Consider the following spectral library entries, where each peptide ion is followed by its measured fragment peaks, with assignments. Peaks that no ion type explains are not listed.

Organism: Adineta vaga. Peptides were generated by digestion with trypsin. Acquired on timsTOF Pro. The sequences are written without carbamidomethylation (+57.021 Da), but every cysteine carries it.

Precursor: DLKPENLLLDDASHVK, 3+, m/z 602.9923
341.145/10 = int(PEN)
383.241/8 = y3+
454.232/14 = int(PENL)
470.275/7 = y4+
541.310/18 = y5+
567.315/8 = b10-H2O++
656.337/30 = y6+
680.328/24 = b6-NH3+
697.353/81 = b6+
704.351/7 = b13-NH3++
753.355/8 = y7-H2O+
771.364/100 = y7+
782.441/10 = a7+
810.437/75 = b7+
884.448/96 = y8+
906.496/7 = b8-NH3+
923.523/20 = b8+
997.534/14 = y9+
1578.861/7 = y14+
Probability correct: 99%

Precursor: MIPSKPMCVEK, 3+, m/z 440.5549
217.138/9 = a2+
313.189/8 = int(PSK)
375.228/5 = y3+
389.133/14 = int(PMC)
488.198/6 = int(PMCV)
517.225/4 = int(KPMC)
535.255/10 = y4+
617.240/12 = int(PMCVE)
666.300/11 = y5+
745.339/5 = y6-H2O+
763.347/100 = y6+
891.438/15 = y7+
978.474/22 = y8+
1075.532/29 = y9+
Probability correct: 99%